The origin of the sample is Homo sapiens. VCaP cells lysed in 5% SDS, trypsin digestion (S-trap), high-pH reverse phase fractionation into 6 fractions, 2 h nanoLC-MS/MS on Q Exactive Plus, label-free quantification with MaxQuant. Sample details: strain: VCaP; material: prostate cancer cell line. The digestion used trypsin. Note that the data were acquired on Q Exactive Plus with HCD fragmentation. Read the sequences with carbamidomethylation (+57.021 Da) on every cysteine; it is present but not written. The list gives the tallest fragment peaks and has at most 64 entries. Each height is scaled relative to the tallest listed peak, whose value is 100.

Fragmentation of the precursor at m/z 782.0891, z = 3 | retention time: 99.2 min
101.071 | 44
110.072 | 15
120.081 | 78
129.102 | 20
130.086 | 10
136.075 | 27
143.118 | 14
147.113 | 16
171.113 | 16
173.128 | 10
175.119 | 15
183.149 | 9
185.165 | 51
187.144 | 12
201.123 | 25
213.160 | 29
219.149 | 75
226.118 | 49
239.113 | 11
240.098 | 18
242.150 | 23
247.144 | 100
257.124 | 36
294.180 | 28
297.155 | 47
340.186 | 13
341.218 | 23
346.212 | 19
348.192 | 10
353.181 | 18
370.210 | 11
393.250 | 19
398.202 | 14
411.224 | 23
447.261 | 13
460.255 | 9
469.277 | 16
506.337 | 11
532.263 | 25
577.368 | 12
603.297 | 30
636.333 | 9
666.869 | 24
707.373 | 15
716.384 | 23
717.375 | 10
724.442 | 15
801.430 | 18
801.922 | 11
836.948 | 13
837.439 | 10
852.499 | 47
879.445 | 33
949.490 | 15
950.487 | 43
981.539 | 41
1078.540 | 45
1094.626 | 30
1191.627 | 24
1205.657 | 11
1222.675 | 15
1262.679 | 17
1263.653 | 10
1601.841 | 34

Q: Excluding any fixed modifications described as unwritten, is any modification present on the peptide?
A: Negative.

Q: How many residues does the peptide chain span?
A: Peptide length = 21 residues.

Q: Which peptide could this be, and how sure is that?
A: VFVTPQAPLEAIQAYLAGHYR
Probability: 0.99

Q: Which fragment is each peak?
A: b(2) 247.144; imm F 120.081; a(2) 219.149; int. PQ 226.118; int. PQA 297.155; y(9) 1078.540; imm Q 101.071; y(8) 950.487; y(14) 1601.841; y(7) 879.445; y(5) 603.297; imm Y 136.075; int. VT 201.123; y(4) 532.263; y(10) 1191.627; int. IQ 242.150; int. APLE 411.224; y(6) 716.384; b(3) 346.212; y(14) 2+ 801.430; y(11) 1262.679; y(17) 2+ 949.490; imm H 110.072; y(1) 175.119; int. TPQA 398.202; y(15) 2+ 836.948; int. PLE 340.186; b(4) 447.261; int. FVT 348.192; int. VT-CO 173.128; int. PQAPLE 636.333

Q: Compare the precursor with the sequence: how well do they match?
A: The error is +3.4 ppm, given a calculated m/z of 782.0865.